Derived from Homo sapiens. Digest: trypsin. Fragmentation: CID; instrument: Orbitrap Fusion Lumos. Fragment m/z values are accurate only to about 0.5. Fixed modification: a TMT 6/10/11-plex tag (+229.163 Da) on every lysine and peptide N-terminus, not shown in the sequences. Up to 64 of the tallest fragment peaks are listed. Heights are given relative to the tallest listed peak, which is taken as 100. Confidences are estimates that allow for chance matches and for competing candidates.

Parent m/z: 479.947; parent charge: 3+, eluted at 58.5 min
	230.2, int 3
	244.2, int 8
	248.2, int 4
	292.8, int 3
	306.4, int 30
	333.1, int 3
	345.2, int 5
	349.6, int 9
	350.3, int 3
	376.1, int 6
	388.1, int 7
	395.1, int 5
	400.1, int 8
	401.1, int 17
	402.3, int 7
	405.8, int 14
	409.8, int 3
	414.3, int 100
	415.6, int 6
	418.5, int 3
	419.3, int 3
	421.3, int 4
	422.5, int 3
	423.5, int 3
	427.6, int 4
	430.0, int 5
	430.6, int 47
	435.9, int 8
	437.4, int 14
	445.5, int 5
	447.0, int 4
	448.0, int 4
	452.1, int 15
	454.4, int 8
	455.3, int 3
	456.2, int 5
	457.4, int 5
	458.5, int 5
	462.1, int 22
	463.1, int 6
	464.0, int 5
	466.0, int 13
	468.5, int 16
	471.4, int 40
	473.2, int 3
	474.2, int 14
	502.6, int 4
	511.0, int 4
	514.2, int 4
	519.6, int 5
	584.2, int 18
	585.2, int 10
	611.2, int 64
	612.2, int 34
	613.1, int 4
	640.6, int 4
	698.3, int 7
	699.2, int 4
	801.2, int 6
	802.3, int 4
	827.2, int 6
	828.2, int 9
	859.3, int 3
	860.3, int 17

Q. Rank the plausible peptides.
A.
1) ILQNEPLPER	probable

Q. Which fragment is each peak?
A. 306.4 is y5²⁺, 349.6 is b4²⁺, 401.1 is y3, 414.3 is b5²⁺, 427.6 is y7²⁺, 456.2 is b2, 474.2 is p-H2O³⁺, 514.2 is y4, 584.2 is b3, 611.2 is y5, 698.3 is b4, 699.2 is b4 13C, 827.2 is b5

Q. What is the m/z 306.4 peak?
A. m/z 306.4 = y5²⁺; the last 5 residues (PLPER), charge 2+.